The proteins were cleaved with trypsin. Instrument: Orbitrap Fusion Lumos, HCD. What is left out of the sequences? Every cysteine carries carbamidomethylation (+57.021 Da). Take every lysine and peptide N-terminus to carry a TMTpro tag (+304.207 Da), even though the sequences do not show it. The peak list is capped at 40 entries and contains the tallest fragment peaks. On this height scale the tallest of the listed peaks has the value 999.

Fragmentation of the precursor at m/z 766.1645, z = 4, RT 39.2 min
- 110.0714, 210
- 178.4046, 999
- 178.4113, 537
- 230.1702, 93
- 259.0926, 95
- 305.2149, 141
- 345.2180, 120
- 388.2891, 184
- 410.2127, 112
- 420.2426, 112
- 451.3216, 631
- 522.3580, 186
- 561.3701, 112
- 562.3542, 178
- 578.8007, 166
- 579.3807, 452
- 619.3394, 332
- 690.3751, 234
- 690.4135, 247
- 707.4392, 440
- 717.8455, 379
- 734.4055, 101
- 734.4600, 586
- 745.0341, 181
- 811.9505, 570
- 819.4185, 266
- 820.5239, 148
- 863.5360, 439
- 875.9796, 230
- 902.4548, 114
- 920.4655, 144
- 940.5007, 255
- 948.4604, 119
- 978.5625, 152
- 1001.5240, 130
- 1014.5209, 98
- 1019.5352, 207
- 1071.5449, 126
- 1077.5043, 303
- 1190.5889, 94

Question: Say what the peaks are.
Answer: 451.3216 -> y1 +K; 579.3807 -> y2 +Q; 707.4392 -> y3 +Q; 820.5239 -> y4 +L; 420.2426 -> b1 +D; 619.3394 -> b3 +AQ; 690.3751 -> b4 +A; 819.4185 -> b5 +E; 948.4604 -> b6 +E; 1077.5043 -> b7 +E; 1190.5889 -> b8 +I; 811.9505 -> b9 2+ +K; 875.9796 -> b10 2+ +Q; 940.5007 -> b11 2+ +E; 561.3701 -> y2-H2O; 562.3542 -> y2-NH3; 690.4135 -> y3-NH3; 920.4655 -> a6; 259.0926 -> EE internal; 305.2149 -> tag ion

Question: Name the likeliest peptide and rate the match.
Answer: DAQAEEEIKQEM[+15.9949]NTLQQK, 0.99

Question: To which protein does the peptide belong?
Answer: Structural maintenance of chromosomes protein 1A (SMC1A, Q14683), residues 992 to 1009.